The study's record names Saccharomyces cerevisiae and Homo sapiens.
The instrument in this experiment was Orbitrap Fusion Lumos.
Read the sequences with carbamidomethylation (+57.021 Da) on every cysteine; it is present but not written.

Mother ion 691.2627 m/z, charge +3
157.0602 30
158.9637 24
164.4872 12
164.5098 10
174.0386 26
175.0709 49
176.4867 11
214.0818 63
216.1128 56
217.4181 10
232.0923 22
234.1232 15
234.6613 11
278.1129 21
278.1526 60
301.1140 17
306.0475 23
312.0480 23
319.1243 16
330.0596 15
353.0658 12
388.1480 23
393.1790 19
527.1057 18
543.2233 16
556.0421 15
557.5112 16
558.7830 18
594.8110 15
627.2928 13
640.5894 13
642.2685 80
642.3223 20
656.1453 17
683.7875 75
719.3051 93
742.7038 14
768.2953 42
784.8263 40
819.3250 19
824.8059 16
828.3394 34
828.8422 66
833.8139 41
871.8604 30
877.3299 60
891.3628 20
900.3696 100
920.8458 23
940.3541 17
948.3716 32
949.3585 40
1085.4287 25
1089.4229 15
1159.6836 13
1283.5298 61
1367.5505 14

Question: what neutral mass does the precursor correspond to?
Applying (m/z − 1.00728) × 3 yields 2070.766 Da.

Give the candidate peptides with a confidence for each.
SSGSSMAT[+79.9663]PTHSDSHEDMK
Match confidence: near certain

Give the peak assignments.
{"b2-H2O": 157.0602, "b2": 175.0709, "b3-H2O": 214.0818, "b3": 232.0923, "y2": 278.1526, "b4-H2O": 301.1140, "b4": 319.1243, "b5-H2O": 388.1480, "y3": 393.1790, "y9++": 543.2233, "y11++": 642.2685, "y12-H3PO4++": 683.7875, "y13-H3PO4++": 719.3051, "y13++": 768.2953, "y14-H3PO4++": 784.8263, "y14-H2O++": 824.8059, "y15-H3PO4++": 828.3394, "y15-H3PO4++ isotope": 828.8422, "y14++": 833.8139, "y16-H3PO4++": 871.8604, "y15++": 877.3299, "y17-H3PO4++": 900.3696, "y16++": 920.8458, "y17-H2O++": 940.3541, "y8": 948.3716, "y17++": 949.3585, "y9": 1085.4287, "y11": 1283.5298}

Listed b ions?
b2, b3 and b4.

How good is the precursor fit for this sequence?
The mass error is +0.1 ppm, as the calculated m/z is 691.2626.